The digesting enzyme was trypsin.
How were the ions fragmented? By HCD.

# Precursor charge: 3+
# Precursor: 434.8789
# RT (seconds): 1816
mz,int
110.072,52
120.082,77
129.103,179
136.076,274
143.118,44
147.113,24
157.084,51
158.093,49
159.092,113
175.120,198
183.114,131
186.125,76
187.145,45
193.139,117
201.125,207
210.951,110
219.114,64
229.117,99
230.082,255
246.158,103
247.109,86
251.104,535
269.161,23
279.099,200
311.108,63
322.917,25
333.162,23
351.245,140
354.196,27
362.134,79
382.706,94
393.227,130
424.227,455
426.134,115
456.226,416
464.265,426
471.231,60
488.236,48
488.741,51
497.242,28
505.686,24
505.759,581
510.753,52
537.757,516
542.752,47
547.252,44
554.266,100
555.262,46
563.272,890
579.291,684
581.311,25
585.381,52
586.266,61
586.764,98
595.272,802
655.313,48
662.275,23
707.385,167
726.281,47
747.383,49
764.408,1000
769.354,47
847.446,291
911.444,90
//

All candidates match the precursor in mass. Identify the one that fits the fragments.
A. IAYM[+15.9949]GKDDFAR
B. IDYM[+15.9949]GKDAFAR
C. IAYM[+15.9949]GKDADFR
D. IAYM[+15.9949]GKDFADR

The answer is B, IDYM[+15.9949]GKDAFAR.

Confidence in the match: near certain
Interpreted peaks:
- 764.408: y7
- 563.272: y10-CH4SO++
- 595.272: y10++
- 579.291: y5
- 505.759: y9-CH4SO++
- 251.104: int DY-CO
- 537.757: y9++
- 424.227: y8-CH4SO++
- 464.265: y4
- 456.226: y8++
- 847.446: y8-CH4SO
- 136.076: imm Y
- 201.125: a2
- 279.099: int DY
- 175.120: y1
- 707.385: y6
- 393.227: y3
- 426.134: int DYM[+15.9949]
- 246.158: y2
- 229.117: b2
- 586.764: y10-NH3++
- 382.706: y7++
- 911.444: y8
- 120.082: imm F
- 186.125: int GK
- 219.114: int AF
- 311.108: int YM[+15.9949]
- 586.266: y10-H2O++
- 158.093: y1-NH3
- 747.383: y7-NH3
- 354.196: y6++
- 333.162: int M[+15.9949]GK